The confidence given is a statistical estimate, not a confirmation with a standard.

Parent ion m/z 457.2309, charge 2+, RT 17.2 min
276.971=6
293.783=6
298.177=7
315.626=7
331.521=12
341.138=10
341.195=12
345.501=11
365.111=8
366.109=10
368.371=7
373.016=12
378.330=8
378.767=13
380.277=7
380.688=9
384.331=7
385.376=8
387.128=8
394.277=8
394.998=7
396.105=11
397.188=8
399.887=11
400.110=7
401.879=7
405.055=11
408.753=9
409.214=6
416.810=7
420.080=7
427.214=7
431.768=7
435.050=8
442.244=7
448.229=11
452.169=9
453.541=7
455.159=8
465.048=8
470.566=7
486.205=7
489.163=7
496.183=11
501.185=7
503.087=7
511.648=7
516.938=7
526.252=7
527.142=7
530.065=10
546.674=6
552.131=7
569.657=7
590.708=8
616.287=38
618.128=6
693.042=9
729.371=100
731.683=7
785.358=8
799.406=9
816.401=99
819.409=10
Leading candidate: PSLC[+71.0371]THGK
Conf.: 98%
Calculated mass: 912.4487 Da
Error: -1.6 ppm
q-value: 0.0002
Protein match: Fibrillin-1 (FBN1, P35555)
Observed mass: 912.447 Da
Fragment ions:
b3: 298.177
y3: 341.195
y4: 442.244
parent-H2O 2+: 448.229
y5: 616.287
y6: 729.371
y7: 816.401

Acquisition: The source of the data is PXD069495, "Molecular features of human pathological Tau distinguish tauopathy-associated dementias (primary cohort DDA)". In terms of species, the sample is from Homo sapiens. Sample details: material: cerebral cortex; clinical group: Alzheimer disease; extract: sarkosyl-insoluble fraction. Protein cleavage by trypsin. The mass spectrometer used for acquisition was timsTOF Pro.